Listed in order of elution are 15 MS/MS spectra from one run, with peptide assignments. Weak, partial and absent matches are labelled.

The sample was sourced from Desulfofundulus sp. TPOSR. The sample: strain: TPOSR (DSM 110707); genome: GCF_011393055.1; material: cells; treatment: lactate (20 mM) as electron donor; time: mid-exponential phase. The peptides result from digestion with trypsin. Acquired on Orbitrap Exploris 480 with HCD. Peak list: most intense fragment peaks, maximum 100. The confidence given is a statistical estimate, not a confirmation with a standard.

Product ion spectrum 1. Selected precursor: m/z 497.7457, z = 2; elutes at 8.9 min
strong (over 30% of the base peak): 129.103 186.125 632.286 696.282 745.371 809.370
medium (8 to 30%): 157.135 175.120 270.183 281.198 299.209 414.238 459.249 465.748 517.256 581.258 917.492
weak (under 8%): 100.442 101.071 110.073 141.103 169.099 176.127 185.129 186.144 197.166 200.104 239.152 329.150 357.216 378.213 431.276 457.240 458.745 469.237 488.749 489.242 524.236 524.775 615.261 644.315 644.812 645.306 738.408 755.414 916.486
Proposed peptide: GKLN(deam)GMAM(ox)R 65%; else GKLN(deam)GM(ox)AMR 35%
Measured neutral mass: 993.477 Da
Peak assignments (best match): 169.099 = b2-17, 175.120 = y1, 186.125 = b2, 281.198 = b3-18, 299.209 = b3, 357.216 = int. KLN(deam), 414.238 = b4, 465.748 = prec-64(2+), 469.237 = y8(2+), 517.256 = y5-64, 524.236 = y4, 581.258 = y5, 632.286 = y6-64, 696.282 = y6, 745.371 = y7-64, 809.370 = y7

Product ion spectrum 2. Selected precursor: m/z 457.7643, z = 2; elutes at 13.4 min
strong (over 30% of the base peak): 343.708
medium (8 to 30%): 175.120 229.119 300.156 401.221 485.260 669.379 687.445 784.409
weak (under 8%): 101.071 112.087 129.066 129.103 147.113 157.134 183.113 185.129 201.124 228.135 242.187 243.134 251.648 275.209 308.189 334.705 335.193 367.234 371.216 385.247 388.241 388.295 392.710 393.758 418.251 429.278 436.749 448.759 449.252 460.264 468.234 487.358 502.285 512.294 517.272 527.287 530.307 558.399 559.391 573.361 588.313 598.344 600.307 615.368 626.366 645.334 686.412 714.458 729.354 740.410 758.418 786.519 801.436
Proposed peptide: LDALGRNR 99%
Elemental formula: C37H67N15O12
Error: +5.1 ppm
Share of listed intensity explained: 75%
Cleavages seen: 6 of 7
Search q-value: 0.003
Measured neutral mass: 913.514 Da
Peak assignments: 112.087 = immonium R-17, 157.134 = int. AL-28, 175.120 = y1, 185.129 = int. AL, 201.124 = a2, 229.119 = b2, 243.134 = y4-17(2+), 251.648 = y4(2+), 300.156 = b3, 308.189 = y5(2+), 335.193 = y6-17(2+), 343.708 = y6(2+), 392.710 = y7-17(2+), 401.221 = y7(2+), 448.759 = prec-18(2+), 449.252 = prec-17(2+), 485.260 = y4-17, 502.285 = y4, 598.344 = y5-17, 615.368 = y5, 626.366 = b6, 669.379 = y6-17, 686.412 = y6, 740.410 = b7, 784.409 = y7-17, 801.436 = y7

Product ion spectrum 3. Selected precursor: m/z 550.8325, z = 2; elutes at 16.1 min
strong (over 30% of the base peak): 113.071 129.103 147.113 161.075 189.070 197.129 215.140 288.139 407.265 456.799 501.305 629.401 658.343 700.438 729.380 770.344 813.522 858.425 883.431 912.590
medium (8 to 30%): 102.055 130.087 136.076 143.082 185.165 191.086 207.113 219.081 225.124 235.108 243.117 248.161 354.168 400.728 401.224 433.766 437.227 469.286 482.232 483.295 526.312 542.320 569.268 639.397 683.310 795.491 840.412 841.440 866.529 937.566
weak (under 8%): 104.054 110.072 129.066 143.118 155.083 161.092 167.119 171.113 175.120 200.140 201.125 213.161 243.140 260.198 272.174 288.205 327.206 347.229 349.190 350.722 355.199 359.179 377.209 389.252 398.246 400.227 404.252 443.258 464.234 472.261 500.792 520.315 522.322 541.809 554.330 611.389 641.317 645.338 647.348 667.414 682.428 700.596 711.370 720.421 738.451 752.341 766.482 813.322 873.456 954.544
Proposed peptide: GMVLAKPGSIK 99%
Elemental formula: C49H89N13O13S
Error: +7.3 ppm
Share of listed intensity explained: 50%
Cleavages seen: 10 of 10
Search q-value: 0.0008
Measured neutral mass: 1099.650 Da
Peak assignments: 104.054 = immonium M, 129.103 = y1-18, 130.087 = y1-17, 147.113 = y1, 155.083 = int. PG, 161.075 = a2, 185.165 = int. VL-28, 189.070 = b2, 200.140 = int. AK, 201.125 = int. SI, 213.161 = int. VL, 260.198 = y2, 288.139 = b3, 347.229 = y3, 350.722 = y7(2+), 355.199 = int. PGSI, 401.224 = b4, 404.252 = y4, 407.265 = y8(2+), 456.799 = y9(2+), 472.261 = b5, 483.295 = y5-18, 501.305 = y5, 522.322 = y10(2+), 542.320 = prec-17(2+), 611.389 = y6-18, 629.401 = y6, 682.428 = y7-18, 700.438 = y7, 813.522 = y8, 912.590 = y9, 954.544 = b10

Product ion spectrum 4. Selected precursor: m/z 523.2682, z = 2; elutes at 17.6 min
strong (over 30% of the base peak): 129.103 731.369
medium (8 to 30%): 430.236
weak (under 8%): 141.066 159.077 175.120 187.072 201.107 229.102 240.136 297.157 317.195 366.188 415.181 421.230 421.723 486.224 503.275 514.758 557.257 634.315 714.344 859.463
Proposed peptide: GEKPMWAAR 99%
Elemental formula: C46H72N14O12S
Error: +4.2 ppm
Share of listed intensity explained: 65%
Cleavages seen: 6 of 8
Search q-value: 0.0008
Measured neutral mass: 1044.522 Da
Peak assignments: 159.077 = a2, 175.120 = y1, 187.072 = b2, 201.107 = int. PM-28, 229.102 = int. PM, 297.157 = b3-18, 317.195 = y3, 366.188 = y6(2+), 415.181 = int. PMW, 421.723 = y7-17(2+), 430.236 = y7(2+), 503.275 = y4, 514.758 = prec-17(2+), 557.257 = int. PMWAA, 634.315 = y5, 714.344 = y6-17, 731.369 = y6, 859.463 = y7

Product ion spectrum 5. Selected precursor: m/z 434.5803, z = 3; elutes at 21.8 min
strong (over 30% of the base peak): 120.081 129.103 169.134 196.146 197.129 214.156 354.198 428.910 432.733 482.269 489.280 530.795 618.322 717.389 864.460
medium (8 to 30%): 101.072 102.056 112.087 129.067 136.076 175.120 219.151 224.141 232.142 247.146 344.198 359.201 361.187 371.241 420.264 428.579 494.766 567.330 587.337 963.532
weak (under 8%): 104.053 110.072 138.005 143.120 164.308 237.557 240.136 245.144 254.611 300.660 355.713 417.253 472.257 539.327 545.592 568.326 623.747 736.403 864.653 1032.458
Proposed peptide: QLPVFVARD(me)DK 35%; else QLPVFVARDD(me)K 35%; else QLPVFVAR(me)DDK 15%
Measured neutral mass: 1300.719 Da
Peak assignments (best match): 101.072 = a1, 112.087 = immonium R-17, 120.081 = immonium F, 129.103 = y1-18, 169.134 = int. PV-28, 197.129 = int. PV, 214.156 = a2, 219.151 = int. VF-28, 224.141 = b2-18, 247.146 = int. VF, 300.660 = y5-18(2+), 344.198 = int. PVF, 354.198 = y9(3+), 359.201 = y6(2+), 417.253 = int. VFVA, 420.264 = b4-18, 428.579 = prec-18(3+), 428.910 = prec-17(3+), 432.733 = y7(2+), 482.269 = y8(2+), 530.795 = y9(2+), 567.330 = b5-18, 587.337 = y10(2+), 618.322 = y5, 717.389 = y6, 864.460 = y7, 963.532 = y8

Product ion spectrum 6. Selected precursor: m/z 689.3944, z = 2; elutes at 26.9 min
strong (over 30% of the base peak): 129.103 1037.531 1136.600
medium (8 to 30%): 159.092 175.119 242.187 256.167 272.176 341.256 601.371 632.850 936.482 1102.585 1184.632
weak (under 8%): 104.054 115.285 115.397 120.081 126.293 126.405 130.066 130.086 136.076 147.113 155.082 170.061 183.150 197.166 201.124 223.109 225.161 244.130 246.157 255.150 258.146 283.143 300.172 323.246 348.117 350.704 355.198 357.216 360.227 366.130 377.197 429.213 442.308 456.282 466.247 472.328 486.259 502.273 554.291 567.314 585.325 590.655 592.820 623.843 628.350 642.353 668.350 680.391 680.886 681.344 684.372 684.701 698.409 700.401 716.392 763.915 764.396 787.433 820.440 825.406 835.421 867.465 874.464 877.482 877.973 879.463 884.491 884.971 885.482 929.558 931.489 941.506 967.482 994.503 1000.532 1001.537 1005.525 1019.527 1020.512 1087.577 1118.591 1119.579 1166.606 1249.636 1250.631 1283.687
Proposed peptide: LKVTGYDELLAR 99%
Elemental formula: C62H104N16O19
Error: +5.7 ppm
Share of listed intensity explained: 45%
Cleavages seen: 10 of 11
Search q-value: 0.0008
Measured neutral mass: 1376.774 Da
Peak assignments: 136.076 = immonium Y, 175.119 = y1, 201.124 = int. VT, 225.161 = b2-17, 242.187 = b2, 246.157 = y2, 258.146 = int. VTG, 323.246 = b3-18, 341.256 = b3, 442.308 = b4, 472.328 = y4, 601.371 = y5, 623.843 = y11-18(2+), 632.850 = y11(2+), 680.391 = prec-18(2+), 680.886 = prec-17(2+), 716.392 = y6, 879.463 = y7, 936.482 = y8, 1001.537 = b9-18, 1020.512 = y9-17, 1037.531 = y9, 1118.591 = y10-18, 1119.579 = y10-17, 1136.600 = y10

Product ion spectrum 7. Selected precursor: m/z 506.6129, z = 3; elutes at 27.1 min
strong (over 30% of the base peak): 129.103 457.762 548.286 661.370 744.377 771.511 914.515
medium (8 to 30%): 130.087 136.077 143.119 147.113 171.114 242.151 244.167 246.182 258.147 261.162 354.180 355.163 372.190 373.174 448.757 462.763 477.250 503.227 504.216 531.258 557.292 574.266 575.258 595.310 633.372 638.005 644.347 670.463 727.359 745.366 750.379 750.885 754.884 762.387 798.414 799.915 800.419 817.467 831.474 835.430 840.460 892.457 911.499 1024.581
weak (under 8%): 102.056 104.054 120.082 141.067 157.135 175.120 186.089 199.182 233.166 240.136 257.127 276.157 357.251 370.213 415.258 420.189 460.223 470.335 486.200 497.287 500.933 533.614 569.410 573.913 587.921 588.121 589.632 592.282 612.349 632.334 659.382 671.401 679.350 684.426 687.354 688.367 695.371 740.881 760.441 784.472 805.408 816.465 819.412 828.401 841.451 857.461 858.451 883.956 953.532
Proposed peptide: none found
Measured neutral mass: 1516.817 Da

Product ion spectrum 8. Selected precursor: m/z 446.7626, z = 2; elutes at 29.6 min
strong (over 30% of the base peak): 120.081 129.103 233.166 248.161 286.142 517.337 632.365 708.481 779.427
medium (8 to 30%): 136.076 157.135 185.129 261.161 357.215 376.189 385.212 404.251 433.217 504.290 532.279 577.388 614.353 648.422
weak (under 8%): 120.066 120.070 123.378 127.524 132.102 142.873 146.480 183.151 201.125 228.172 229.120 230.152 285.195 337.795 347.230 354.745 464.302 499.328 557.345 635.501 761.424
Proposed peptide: LFDLGVKT 99%
Elemental formula: C42H69N9O12
Error: +4.6 ppm
Share of listed intensity explained: 68%
Cleavages seen: 7 of 7
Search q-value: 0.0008
Measured neutral mass: 891.511 Da
Peak assignments: 120.066 = y1, 120.081 = immonium F, 201.125 = int. DL-28, 228.172 = int. VK, 229.120 = int. DL, 230.152 = y2-18, 233.166 = a2, 248.161 = y2, 261.161 = b2, 285.195 = int. GVK, 286.142 = int. DLG, 347.230 = y3, 376.189 = b3, 385.212 = int. DLGV, 404.251 = y4, 499.328 = y5-18, 517.337 = y5, 614.353 = y6-18, 632.365 = y6, 761.424 = y7-18, 779.427 = y7

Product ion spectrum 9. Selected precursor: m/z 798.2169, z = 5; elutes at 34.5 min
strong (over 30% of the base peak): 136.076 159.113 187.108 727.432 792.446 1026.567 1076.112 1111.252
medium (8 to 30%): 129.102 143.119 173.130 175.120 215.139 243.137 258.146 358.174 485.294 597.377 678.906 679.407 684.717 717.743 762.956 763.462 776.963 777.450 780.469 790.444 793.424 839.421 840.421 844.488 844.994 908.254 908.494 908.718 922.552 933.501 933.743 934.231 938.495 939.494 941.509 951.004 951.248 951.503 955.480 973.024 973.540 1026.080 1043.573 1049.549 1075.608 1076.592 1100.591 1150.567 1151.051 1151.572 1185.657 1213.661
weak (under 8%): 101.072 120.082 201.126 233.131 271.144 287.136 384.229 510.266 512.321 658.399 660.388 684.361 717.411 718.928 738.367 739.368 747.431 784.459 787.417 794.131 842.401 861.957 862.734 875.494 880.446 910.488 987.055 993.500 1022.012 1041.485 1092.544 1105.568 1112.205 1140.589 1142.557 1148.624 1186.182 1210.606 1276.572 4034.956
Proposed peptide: SVATNALGEDYMKTHPDVLEQYAPYGLTK(me)PIPANLR 40%; else another sequence or form 60%
Measured neutral mass: 3986.048 Da
Peak assignments: 101.072 = immonium Q, 136.076 = immonium Y, 159.113 = a2, 175.120 = y1, 187.108 = b2, 258.146 = b3, 287.136 = int. ATN, 358.174 = int. ATNA, 485.294 = y13(3+), 512.321 = y9(2+), 597.377 = y11(2+), 678.906 = y12(2+), 679.407 = y12(2+) 13C, 718.928 = y13-17(2+), 727.432 = y13(2+), 762.956 = y14(2+), 763.462 = y7-17, 780.469 = y7, 790.444 = y21(3+), 844.488 = y15(2+), 844.994 = y15(2+) 13C, 908.494 = y16(2+), 973.024 = y17(2+), 1022.012 = b19(2+), 1150.567 = b21(2+)

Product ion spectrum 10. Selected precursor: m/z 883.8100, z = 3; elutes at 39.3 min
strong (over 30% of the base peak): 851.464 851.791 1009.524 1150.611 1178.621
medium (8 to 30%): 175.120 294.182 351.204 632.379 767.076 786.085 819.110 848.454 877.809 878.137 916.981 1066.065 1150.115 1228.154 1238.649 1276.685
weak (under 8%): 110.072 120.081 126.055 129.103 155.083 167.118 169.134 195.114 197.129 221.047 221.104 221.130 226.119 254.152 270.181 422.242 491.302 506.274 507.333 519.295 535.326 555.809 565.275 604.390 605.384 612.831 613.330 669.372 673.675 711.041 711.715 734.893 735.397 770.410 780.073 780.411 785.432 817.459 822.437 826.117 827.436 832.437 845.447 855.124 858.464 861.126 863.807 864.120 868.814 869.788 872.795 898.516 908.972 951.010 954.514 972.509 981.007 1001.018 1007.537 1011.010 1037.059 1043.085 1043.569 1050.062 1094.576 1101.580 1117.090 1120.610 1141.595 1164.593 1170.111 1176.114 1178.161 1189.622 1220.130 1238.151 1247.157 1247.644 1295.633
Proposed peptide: TLAAITATAQPKYQQGFEPLPAGFK selected as M+1 45%; else TLAAITATAQPKYQ(deam)QGFEPLPAGFK 5%; else TLAAITATAQPKYQQ(deam)GFEPLPAGFK 5%; else another sequence or form 45%
Measured neutral mass: 2648.408 Da (M+1 peak)
Peak assignments (best match): 120.081 = immonium F, 129.103 = y1-18, 197.129 = b2-18, 294.182 = y2, 351.204 = y3, 422.242 = y4, 519.295 = y5, 632.379 = y6, 822.437 = b16(2+), 845.447 = y15-17(2+), 877.809 = prec-17(3+), 878.137 = prec-17(3+) 13C, 908.972 = y16-18(2+)

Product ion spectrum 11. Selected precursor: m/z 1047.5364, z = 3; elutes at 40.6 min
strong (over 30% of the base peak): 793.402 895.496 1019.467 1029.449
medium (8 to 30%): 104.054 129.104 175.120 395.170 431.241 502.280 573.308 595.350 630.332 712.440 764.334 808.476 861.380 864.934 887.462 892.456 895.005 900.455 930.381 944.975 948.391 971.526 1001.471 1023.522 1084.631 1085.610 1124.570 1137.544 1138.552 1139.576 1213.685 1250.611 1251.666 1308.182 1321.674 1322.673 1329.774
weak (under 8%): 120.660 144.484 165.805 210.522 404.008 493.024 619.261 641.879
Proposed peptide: RLPEVGGVYLQSESETGAINM(ox)VYGAAGAGAR selected as M+1 85%; else another sequence or form 15%
Elemental formula: C134H215N39O46S
Share of listed intensity explained: 29%
Cleavages seen: 11 of 30
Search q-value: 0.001
Measured neutral mass: 3139.587 Da (M+1 peak)
Peak assignments: 104.054 = immonium M, 175.120 = y1, 431.241 = y5, 502.280 = y6, 573.308 = y7, 595.350 = b5, 630.332 = y8, 793.402 = y9, 808.476 = b8, 864.934 = b16-17(2+), 892.456 = y10, 971.526 = b9, 1019.467 = y21-18(2+), 1084.631 = b10, 1124.570 = b21(2+)

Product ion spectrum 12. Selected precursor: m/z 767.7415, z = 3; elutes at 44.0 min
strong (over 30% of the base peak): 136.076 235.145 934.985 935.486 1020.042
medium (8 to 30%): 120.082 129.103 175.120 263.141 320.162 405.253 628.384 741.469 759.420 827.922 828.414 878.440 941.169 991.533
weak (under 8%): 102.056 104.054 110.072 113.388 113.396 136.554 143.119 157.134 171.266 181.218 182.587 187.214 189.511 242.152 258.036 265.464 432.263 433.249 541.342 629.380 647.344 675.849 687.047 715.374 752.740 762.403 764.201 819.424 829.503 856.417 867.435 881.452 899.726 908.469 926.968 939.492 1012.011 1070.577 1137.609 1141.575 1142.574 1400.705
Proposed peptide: YVGIITPEMGINYSLSGPVLR and a sodium ion in place of a proton (+21.982 Da), position not fixed by the fragments 40%; else another sequence or form 60%
Measured neutral mass: 2300.203 Da
Peak assignments: 104.054 = immonium M, 136.076 = immonium Y, 175.120 = y1, 235.145 = a2, 263.141 = b2, 320.162 = b3, 405.253 = a4, 433.249 = b4, 541.342 = y5, 628.384 = y6, 629.380 = b6-18, 741.469 = y7, 827.922 = y15(2+), 878.440 = y16(2+), 934.985 = y17(2+), 935.486 = y17(2+) 13C, 991.533 = y18(2+), 1020.042 = y19(2+)

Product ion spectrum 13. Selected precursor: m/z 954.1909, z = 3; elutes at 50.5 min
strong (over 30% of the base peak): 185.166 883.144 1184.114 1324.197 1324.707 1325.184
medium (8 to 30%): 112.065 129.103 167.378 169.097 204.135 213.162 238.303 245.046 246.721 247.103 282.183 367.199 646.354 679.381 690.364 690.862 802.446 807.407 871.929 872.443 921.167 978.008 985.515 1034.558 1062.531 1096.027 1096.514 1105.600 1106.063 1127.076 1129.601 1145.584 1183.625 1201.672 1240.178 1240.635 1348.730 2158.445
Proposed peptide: VLPALLETFQRGEHYAELIQLAYGK selected as M+1 90%
Elemental formula: C133H207N33O37
Share of listed intensity explained: 50%
Cleavages seen: 9 of 24
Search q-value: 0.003
Measured neutral mass: 2859.551 Da (M+1 peak)
Peak assignments: 129.103 = y1-18, 185.166 = a2, 204.135 = y2, 213.162 = b2, 282.183 = int. LPA, 367.199 = y3, 679.381 = y6, 883.144 = y23(3+), 978.008 = b17(2+), 1034.558 = b18(2+), 1062.531 = y18(2+), 1127.076 = y19(2+), 1183.625 = y20(2+), 1324.197 = y23(2+), 1324.707 = y23(2+) 13C, 1348.730 = b24-17(2+)

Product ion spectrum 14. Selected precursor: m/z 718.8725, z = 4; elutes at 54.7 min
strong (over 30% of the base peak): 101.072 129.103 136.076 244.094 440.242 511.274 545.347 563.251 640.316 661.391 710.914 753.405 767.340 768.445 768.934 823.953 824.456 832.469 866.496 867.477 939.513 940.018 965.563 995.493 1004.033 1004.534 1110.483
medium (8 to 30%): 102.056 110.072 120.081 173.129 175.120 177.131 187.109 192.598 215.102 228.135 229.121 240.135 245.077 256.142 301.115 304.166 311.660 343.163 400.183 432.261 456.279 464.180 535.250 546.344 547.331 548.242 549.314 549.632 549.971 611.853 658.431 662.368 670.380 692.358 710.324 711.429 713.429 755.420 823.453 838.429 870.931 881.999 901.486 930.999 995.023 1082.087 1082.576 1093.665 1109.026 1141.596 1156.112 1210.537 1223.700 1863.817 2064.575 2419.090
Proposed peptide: YN(deam)GQVFGVEDVQDVVEKVLIEAGHAR 95%
Elemental formula: C127H198N34O42
Error: +7.2 ppm
Share of listed intensity explained: 69%
Cleavages seen: 20 of 25
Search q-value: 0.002
Measured neutral mass: 2871.461 Da
Peak assignments: 101.072 = immonium Q, 102.056 = immonium E, 110.072 = immonium H, 120.081 = immonium F, 136.076 = immonium Y, 175.120 = y1, 228.135 = int. QV, 229.121 = int. VE, 244.094 = int. QD, 245.077 = int. ED, 256.142 = y5(2+), 301.115 = int. N(deam)GQ, 304.166 = int. VFG, 311.660 = y6-18(2+), 343.163 = int. DVQ, 400.183 = int. N(deam)GQV, 440.242 = y4, 464.180 = b4, 511.274 = y5, 547.331 = y10(2+), 563.251 = b5, 611.853 = y11(2+), 640.316 = y6, 661.391 = y12(2+), 710.324 = b6, 710.914 = y13(2+), 753.405 = y7, 767.340 = b7, 768.445 = y14(2+), 823.453 = y15-18(2+), 823.953 = y15-17(2+), 824.456 = y15-17(2+) 13C, 832.469 = y15(2+), 866.496 = y8, 881.999 = y16(2+), 930.999 = y17-17(2+), 939.513 = y17(2+), 940.018 = y17(2+) 13C, 965.563 = y9, 995.023 = y18-18(2+), 995.493 = b18-17(2+), 1004.033 = y18(2+), 1004.534 = y18(2+) 13C, 1082.087 = y20(2+), 1093.665 = y10, 1110.483 = b10

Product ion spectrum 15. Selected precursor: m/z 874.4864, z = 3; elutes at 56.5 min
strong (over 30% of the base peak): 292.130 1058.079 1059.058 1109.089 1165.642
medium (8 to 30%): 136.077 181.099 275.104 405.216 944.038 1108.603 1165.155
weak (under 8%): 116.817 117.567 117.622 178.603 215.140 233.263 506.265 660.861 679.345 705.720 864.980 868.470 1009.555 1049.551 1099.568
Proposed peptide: YQLTPMGTIIEGDLDFILAVVRR selected as M+1 60%; else another sequence or form 40%
Measured neutral mass: 2620.437 Da (M+1 peak)
Peak assignments: 136.077 = immonium Y, 215.140 = int. LT, 275.104 = b2-17, 292.130 = b2, 405.216 = b3, 506.265 = b4, 868.470 = prec-17(3+), 944.038 = y17(2+), 1009.555 = y18(2+), 1058.079 = y19(2+), 1108.603 = y20(2+), 1165.155 = y21(2+)